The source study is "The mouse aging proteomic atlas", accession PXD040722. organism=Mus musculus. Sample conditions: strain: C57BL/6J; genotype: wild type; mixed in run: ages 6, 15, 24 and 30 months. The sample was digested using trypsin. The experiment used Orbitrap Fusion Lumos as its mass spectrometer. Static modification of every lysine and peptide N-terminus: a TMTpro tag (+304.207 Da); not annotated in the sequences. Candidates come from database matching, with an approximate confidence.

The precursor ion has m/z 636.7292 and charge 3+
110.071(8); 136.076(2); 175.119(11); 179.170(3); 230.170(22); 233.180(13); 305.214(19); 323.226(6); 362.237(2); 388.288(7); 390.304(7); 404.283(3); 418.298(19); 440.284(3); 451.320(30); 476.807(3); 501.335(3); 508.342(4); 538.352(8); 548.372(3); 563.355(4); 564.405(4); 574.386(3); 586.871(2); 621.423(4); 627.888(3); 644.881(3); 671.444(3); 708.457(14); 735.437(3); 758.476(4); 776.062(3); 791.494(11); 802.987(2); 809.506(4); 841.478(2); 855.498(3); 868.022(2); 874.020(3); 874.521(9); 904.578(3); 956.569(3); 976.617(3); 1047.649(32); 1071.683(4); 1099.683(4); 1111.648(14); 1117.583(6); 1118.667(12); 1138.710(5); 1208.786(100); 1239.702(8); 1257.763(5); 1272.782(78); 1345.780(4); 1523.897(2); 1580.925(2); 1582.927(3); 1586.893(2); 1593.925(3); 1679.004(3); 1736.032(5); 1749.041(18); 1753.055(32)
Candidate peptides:
  GKGTFTSGLK | fairly high
Theoretical neutral mass: 1907.1662 Da; Precursor error: -0.2 ppm; Cleavages seen: 7 of 9; From protein: Succinate--CoA ligase [ADP-forming] subunit beta, mitochondrial (Sucla2, Q9Z2I9); Protein positions: 107-116; Species: Mus musculus; Measured neutral mass: 1907.166 Da; Residues whose order the peaks leave open: K2-T4
Fragment annotation:
451.320  y(1)
564.405  y(2)
621.423  y(3)
708.457  y(4)
809.506  y(5)
956.569  y(6)
362.237  b(1)
476.807  b(4)^2
1099.683  b(5)
791.494  y(5)-H2O
1071.683  a(5)
305.214  tag ion